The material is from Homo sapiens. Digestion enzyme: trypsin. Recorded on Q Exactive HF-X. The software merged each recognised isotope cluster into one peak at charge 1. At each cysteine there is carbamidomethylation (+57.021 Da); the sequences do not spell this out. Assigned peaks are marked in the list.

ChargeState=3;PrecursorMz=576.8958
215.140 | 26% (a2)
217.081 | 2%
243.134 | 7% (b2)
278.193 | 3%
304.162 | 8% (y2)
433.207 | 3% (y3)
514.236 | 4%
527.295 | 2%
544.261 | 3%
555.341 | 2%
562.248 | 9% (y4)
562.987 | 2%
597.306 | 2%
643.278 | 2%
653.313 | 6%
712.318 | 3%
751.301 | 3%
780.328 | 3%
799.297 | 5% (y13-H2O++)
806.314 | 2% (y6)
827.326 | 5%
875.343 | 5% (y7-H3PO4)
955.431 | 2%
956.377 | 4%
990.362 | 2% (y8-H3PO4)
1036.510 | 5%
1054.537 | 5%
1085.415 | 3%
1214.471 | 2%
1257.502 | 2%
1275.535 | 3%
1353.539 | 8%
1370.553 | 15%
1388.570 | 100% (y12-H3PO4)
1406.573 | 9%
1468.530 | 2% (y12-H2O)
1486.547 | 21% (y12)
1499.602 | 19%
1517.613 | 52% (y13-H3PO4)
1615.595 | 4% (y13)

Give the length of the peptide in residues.
14 amino acid residues.

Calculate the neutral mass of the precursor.
1727.666 Da, the result of (m/z minus 1.00728) times 3.

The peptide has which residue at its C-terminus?
Arginine, i.e. R.

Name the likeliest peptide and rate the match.
#1 LEGGRQDS[Phospho]EDEEER (prob. 99%)